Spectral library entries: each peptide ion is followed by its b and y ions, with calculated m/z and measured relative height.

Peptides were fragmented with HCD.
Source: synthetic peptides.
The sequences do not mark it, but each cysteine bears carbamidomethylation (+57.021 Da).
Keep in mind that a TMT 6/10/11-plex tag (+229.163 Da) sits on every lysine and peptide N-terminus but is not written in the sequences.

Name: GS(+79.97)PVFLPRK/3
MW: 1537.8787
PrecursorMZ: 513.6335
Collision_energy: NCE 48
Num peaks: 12
287.192 52 b1
315.218 16 y3^2+
371.760 11 y4^2+
376.276 100 y1
445.295 11 y5^2+
454.190 20 b2
543.355 42 y7^2+
629.430 15 y3
650.311 11 b4
742.514 5 y4
889.582 13 y5
988.651 6 y6

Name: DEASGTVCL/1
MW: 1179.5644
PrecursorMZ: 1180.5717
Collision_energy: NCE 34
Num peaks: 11
292.133 18 y2
345.197 100 b1
391.201 2 y3
474.240 75 b2
545.277 57 b3
632.309 44 b4
689.330 44 b5
707.339 2 y7
790.378 92 b6
889.446 40 b7
1049.477 17 b8

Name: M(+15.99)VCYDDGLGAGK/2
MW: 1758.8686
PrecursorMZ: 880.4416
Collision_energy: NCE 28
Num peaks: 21
376.276 12 y1
377.206 26 b1
433.297 20 y2
476.274 15 b2
504.334 10 y3
561.356 27 y4
636.305 8 b3
674.440 3 y5
731.461 100 y6
799.368 4 b4
846.488 45 y7
914.395 20 b5
961.515 11 y8
1029.422 34 b6
1086.443 2 b7
1124.578 8 y9
1199.527 6 b8
1256.549 2 b9
1284.609 9 y10
1327.586 3 b10
1383.678 9 y11

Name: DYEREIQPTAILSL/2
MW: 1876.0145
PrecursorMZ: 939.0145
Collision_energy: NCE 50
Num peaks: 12
132.102 27 y1
219.134 34 y2
345.197 100 b1
508.260 47 b2
582.298 45 b7^2+
630.825 20 b8^2+
637.303 60 b3
681.349 17 b9^2+
793.404 10 b4
922.447 10 b5
1035.531 10 b6
1163.589 9 b7

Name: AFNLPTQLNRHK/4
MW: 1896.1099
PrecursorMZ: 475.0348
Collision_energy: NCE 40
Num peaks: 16
257.171 3 y2^2+
299.526 3 y5^3+
301.207 35 b1
376.276 28 y1
392.243 3 y4^2+
448.276 54 b2
448.785 26 y5^2+
512.814 14 y6^2+
513.335 20 y2
562.319 100 b3
563.338 53 y7^2+
611.865 48 y8^2+
675.403 8 b4
783.479 1 y4
896.563 2 y5
1024.621 1 y6

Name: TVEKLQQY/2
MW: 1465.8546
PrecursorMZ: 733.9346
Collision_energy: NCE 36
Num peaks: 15
182.081 7 y1
310.140 4 y2
331.218 43 b1
430.286 25 b2
458.797 48 b4^2+
515.339 47 b5^2+
559.329 51 b3
579.368 100 b6^2+
643.398 52 b7^2+
908.540 27 y5
916.587 16 b4
1029.671 7 b5
1037.583 21 y6
1136.651 23 y7
1157.729 7 b6

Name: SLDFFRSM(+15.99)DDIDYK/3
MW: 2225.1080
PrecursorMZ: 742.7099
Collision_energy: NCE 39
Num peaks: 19
317.202 25 b1
376.276 42 y1
384.229 4 y4^2+
430.286 11 b2
498.279 16 b6^2+
539.339 100 y2
541.795 4 b7^2+
545.313 86 b3
615.313 1 b8^2+
654.366 28 y3
672.826 4 b9^2+
692.382 28 b4
730.340 6 b10^2+
767.450 25 y4
839.450 14 b5
841.408 4 y11^2+
844.395 4 b12^2+
882.477 21 y5
997.504 6 y6

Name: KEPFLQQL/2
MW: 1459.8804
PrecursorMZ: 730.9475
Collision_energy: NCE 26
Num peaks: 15
132.102 2 y1
260.160 15 y2
388.219 6 y3
480.800 28 b4^2+
501.303 1 y4
537.342 43 b5^2+
587.428 6 b1
601.371 100 b6^2+
665.400 99 b7^2+
716.471 28 b2
745.424 10 y6
874.467 1 y7
960.592 9 b4
1073.676 14 b5
1201.734 12 b6

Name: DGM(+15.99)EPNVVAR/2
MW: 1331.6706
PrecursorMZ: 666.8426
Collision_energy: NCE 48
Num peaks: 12
175.119 100 y1
246.156 17 y2
328.198 11 y6^2+
345.197 39 b1
402.219 31 b2
444.293 10 y4
549.254 8 b3
558.336 5 y5
655.389 73 y6
678.297 11 b4
784.431 12 y7
889.392 4 b6

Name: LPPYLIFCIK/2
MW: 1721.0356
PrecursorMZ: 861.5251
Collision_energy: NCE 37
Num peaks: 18
343.254 100 b1
376.276 36 y1
440.307 9 b2
489.360 19 y2
641.875 5 y8^2+
649.390 35 y3
690.402 68 y9^2+
700.423 5 b4
796.459 58 y4
813.507 8 b5
909.543 27 y5
926.591 4 b6
1022.627 13 y6
1073.660 2 b7
1185.690 8 y7
1233.690 2 b8
1282.743 13 y8
1379.796 40 y9